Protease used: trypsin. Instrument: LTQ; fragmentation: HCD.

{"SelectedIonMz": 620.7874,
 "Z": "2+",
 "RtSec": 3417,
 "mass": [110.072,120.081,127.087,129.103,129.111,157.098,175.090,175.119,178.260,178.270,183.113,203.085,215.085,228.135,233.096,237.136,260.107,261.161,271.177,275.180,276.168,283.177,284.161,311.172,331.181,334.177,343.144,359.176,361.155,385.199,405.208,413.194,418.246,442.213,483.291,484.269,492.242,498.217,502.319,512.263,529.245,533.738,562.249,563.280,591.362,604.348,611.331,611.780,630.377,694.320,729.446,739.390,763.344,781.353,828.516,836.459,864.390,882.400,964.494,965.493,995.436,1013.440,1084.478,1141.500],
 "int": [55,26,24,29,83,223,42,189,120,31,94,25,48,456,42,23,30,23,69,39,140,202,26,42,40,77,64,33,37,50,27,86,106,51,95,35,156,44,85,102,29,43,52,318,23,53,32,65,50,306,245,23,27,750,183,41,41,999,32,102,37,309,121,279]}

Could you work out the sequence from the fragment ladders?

With m/z 620.7874 and charge 2+, the precursor has a neutral mass of 1239.560 Da.

y series, read from the C-terminus, starting from water plus a proton (19.018):
y1 175.119: +156.101 = R
y2 276.168: +101.049 = T
y3 405.208: +129.040 = E
y4 492.242: +87.034 = S
y5 563.280: +71.038 = A
y6 694.320: +131.040 = M
y7 781.353: +87.033 = S
y8 882.400: +101.047 = T
y9 1013.440: +131.040 = M
y10 1084.478: +71.038 = A
y11 1141.500: +57.022 = G
Subtract the last y ion from the whole peptide (MH+): 99.07 = V

b ladder from the N-terminus, baseline proton = 1.007:
b 157.098: +156.091 = a gap that fits R, or G + V (order open)
b 228.135: +71.037 = A
b 359.176: +131.041 = M

This spectrum was matched to VGAMTSMASETR, which has a computed mass of 1239.559 Da.

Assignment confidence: 99%
Ion assignments:
* 129.10 = a2
* 157.10 = b2
* 175.09 = int. AM-CO
* 175.12 = y1
* 203.09 = int. AM
* 215.09 = int. MT-H2O
* 228.14 = b3
* 233.10 = int. MT
* 260.11 = int. GAM
* 276.17 = y2
* 331.18 = a4
* 359.18 = b4
* 361.16 = int. GAMT
* 405.21 = y3
* 442.21 = b5-H2O
* 492.24 = y4
* 498.22 = y9-H2O^2
* 529.25 = b6-H2O
* 533.74 = y10-H2O^2
* 562.25 = y11-H2O^2
* 563.28 = y5
* 611.78 = parent-H2O^2
* 694.32 = y6
* 763.34 = y7-H2O
* 781.35 = y7
* 864.39 = y8-H2O
* 882.40 = y8
* 995.44 = y9-H2O
* 1013.44 = y9
* 1084.48 = y10
* 1141.50 = y11